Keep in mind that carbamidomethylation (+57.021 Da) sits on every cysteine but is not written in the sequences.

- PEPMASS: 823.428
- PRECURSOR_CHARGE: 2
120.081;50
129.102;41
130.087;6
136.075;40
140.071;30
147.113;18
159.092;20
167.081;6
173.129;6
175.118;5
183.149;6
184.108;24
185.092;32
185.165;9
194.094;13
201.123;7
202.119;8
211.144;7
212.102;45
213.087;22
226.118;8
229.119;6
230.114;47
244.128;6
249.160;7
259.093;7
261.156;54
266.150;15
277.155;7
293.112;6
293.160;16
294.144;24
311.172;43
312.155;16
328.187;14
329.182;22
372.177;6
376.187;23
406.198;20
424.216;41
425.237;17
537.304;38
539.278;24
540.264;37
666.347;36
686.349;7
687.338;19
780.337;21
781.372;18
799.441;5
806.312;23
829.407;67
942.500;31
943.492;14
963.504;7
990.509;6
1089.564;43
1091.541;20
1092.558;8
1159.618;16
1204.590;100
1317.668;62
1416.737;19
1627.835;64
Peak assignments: {"imm. F": 120.08, "y1-H2O": 129.10, "y1-NH3": 130.09, "imm. Y": 136.08, "y1": 147.11, "internal TV-CO": 173.13, "internal TV": 201.12, "a2": 202.12, "b2-H2O": 212.10, "b2-NH3": 213.09, "internal LD": 229.12, "b2": 230.11, "y2-NH3": 244.13, "internal LY-CO": 249.16, "y2": 261.16, "internal LY": 277.16, "internal YE": 293.11, "b3-H2O": 311.17, "b3-NH3": 312.16, "internal VLD": 328.19, "b3": 329.18, "internal LDF": 376.19, "internal LYE": 406.20, "y3": 424.22, "b4-NH3": 425.24, "y4": 537.30, "b5-H2O": 539.28, "b5-NH3": 540.26, "y5": 666.35, "b6-H2O": 686.35, "b6-NH3": 687.34, "b7-H2O": 799.44, "y6": 829.41, "y7": 942.50, "y8": 1089.56, "b9-H2O": 1091.54, "y9": 1204.59, "y10": 1317.67, "y11": 1416.74}
Possible identities:
- QTVLDFLYELYNK | high
Modifications: none
Formula: C78H116N16O23
Theoretical neutral mass: 1644.8399 Da
Matched intensity: 73%
Cleavages seen: 11 of 12
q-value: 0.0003
Neutral mass: 1644.841 Da
Residues whose order the peaks leave open: Q1-T2

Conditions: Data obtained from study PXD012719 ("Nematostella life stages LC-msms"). The analysed material came from Nematostella vectensis. The sample was digested using trypsin. Instrument: Q Exactive. The peak lists were processed by MaxQuant, which moves fragments of known charge to their 1+ m/z.